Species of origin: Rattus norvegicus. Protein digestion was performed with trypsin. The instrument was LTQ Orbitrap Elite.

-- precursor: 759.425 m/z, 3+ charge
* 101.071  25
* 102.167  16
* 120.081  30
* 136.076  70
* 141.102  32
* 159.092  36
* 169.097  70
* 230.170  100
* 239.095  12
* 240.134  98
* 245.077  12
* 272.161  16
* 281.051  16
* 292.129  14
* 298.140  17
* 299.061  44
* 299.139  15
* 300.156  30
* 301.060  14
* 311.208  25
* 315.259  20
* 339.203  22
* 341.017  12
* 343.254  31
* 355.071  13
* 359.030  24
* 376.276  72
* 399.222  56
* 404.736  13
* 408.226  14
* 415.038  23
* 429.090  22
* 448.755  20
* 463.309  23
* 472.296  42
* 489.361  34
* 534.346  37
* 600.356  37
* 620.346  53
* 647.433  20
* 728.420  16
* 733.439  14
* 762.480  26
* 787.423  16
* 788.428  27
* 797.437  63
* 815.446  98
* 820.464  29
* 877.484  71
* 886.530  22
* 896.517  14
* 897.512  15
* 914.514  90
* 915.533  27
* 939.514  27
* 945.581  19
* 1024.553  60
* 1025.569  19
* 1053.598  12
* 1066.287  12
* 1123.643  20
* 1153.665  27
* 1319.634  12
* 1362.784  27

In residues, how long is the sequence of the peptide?
Residues: 17.

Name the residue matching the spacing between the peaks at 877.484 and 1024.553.
Difference 147.069, in line with phenylalanine (F) (residue mass 147.068).

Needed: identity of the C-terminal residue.
Residue: aspartate (D).

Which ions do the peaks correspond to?
620.346	y3 +K[+229.1629]ED
820.464	y5 +SL
877.484	y6 +G
1024.553	y7 +F
343.254	b1 +[+229.1629]-L
472.296	b2 +E
600.356	b3 +Q
728.420	b4 +Q
815.446	b5 +S
914.514	b6 +V
245.077	y2-H2O
797.437	b5-H2O
315.259	a1
240.134	internal-PAA
292.129	internal-FGS
339.203	internal-VPAA
101.071	imm Q
120.081	imm F
230.170	whole tag

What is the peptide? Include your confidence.
[+229.1629]-LEQQSVPAAVFGSLK[+229.1629]ED
Posterior probability: 99%

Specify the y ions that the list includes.
y3, y5, y6 and y7.